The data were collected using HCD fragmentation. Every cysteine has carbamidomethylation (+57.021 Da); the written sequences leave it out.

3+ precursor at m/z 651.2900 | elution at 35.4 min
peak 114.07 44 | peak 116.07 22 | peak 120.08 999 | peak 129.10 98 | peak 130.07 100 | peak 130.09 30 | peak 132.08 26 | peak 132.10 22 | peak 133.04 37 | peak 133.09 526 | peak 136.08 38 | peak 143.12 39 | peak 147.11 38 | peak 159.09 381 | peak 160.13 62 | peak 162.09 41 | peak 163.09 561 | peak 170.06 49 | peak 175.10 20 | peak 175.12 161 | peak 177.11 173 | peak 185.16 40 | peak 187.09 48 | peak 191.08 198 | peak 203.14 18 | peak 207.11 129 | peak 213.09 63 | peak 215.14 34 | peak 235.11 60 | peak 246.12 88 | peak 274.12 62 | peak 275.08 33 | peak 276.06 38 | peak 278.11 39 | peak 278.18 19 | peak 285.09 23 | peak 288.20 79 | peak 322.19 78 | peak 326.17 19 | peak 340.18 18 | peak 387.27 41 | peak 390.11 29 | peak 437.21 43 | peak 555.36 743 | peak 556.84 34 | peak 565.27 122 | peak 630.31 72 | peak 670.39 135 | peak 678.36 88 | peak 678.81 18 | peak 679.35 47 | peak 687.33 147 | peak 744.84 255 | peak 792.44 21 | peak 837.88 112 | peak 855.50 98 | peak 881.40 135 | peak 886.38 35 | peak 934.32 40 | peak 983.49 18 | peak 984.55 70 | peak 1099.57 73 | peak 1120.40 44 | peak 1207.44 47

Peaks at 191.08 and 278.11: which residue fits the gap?
The gap is 87.03, which matches serine (S), residue mass 87.03.

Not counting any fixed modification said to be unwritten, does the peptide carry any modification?
Yes, namely carbamylation on the N-terminus.

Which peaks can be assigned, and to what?
120.08 (imm. F), 133.04 (imm. C(cam)), 159.09 (imm. W), 163.09 (a1), 175.12 (y1), 191.08 (b1), 213.09 (internal-DP), 246.12 (internal-SW-28), 274.12 (internal-SW), 275.08 (internal-NC), 276.06 (internal-CD), 278.11 (b2), 278.18 (y5^2+), 288.20 (y2), 387.27 (y3), 390.11 (internal-DNC), 555.36 (y5), 630.31 (y11^2+), 670.39 (y6), 678.81 (y12-17^2+), 687.33 (y12^2+), 744.84 (y13^2+), 837.88 (y14^2+), 855.50 (y8), 881.40 (y15^2+), 984.55 (y9), 1099.57 (y10)

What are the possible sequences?
[Carbamyl]-FSWDNCDEGKDPAVIR
Match probability: 0.99

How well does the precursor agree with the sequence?
The mass error is -2.5 ppm, as the calculated m/z is 651.2916.

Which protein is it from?
Ganglioside GM2 activator (GM2A, P17900), residues 34 to 49.

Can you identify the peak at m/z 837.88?
The ion y14^2+ gives the peak at m/z 837.88; it corresponds to the last 14 residues (WDNCDEGKDPAVIR), charge 2+.